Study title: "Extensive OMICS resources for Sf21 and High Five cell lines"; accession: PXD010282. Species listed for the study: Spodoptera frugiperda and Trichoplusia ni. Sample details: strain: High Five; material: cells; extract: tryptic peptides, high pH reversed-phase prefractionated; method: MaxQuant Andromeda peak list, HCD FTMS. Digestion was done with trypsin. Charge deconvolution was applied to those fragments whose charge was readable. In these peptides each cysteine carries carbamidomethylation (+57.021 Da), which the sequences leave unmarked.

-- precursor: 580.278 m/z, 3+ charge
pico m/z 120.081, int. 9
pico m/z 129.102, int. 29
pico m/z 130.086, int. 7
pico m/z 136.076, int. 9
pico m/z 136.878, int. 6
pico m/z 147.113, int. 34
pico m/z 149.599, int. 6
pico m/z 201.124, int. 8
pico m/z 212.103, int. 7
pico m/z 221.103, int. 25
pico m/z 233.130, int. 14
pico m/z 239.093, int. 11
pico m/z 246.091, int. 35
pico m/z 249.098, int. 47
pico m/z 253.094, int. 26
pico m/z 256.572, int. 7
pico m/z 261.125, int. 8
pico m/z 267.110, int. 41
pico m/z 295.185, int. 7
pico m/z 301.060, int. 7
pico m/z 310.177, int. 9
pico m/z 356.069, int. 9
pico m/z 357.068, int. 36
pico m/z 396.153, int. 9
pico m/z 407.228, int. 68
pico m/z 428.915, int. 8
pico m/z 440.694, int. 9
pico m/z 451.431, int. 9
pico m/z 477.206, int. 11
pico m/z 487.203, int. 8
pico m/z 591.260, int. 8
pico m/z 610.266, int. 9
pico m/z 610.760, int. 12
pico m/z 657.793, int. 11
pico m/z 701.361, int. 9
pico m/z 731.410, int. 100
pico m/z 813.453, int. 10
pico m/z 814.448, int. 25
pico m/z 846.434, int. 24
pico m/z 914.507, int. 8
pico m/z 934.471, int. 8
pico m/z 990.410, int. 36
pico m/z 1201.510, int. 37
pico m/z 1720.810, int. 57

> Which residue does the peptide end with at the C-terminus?
K (lysine).

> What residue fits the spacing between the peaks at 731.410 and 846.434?
Between the peaks lies a gap of 115.024, matching aspartate (D), for which the residue mass is 115.027.

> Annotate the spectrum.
{"147.113": "y1 +K", "310.177": "y2 +Y", "407.228": "y3 +P", "731.410": "y6 +PNL", "846.434": "y7 +D", "267.110": "b2 +EH", "396.153": "b3 +E", "610.266": "b10++", "129.102": "y1-H2O", "130.086": "y1-NH3", "249.098": "b2-H2O", "477.206": "b4-H2O", "591.260": "b5-H2O", "990.410": "b8-H2O", "1201.510": "b10-H2O", "657.793": "b11-H2O++", "212.103": "int(PN)", "233.130": "int(PY-CO)", "253.094": "int(HD)", "261.125": "int(PY)", "120.081": "Imm-F", "136.076": "Imm-Y"}

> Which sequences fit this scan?
EHEVNFHDPNLPYK
Posterior probability: 0.99

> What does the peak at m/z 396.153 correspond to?
The ion at m/z 396.153 is b3, corresponding to the first 3 residues (EHE), charge 1+.

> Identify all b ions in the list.
b2, b3 and b10.

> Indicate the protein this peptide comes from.
Zinc finger protein 497-like (LOC113492559, A0A7E5VC43, Trichoplusia ni), residues 194 to 207.